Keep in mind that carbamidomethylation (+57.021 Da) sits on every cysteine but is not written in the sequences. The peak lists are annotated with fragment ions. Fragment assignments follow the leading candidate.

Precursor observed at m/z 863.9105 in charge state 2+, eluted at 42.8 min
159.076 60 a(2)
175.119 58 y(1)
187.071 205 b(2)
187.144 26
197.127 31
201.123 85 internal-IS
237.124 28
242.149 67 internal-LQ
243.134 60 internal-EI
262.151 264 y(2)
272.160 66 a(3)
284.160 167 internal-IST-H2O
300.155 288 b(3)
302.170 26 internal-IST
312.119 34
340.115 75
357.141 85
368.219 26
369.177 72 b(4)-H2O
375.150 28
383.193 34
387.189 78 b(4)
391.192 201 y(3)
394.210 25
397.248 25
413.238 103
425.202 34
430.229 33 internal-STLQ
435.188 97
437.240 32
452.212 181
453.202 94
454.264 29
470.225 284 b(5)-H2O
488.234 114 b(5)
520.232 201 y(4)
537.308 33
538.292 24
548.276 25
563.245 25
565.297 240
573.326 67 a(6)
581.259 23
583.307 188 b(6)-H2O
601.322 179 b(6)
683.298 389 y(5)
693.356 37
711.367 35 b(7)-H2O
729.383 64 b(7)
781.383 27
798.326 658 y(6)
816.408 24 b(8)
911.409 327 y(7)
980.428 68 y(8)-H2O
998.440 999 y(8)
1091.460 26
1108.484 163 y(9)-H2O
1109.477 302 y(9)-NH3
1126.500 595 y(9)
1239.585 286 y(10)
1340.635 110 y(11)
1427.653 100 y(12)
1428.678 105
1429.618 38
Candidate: GEISTLQSLDYEESR
Estimated confidence: confident, 99%
PTMs: none | Monoisotopic mass: 1725.8057 Da | Precursor error: +0.4 ppm | Explained intensity: 81% | Cleavages seen: 13 of 14 | Taxon: Homo sapiens

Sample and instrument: Organism: Homo sapiens. These are HCD spectra.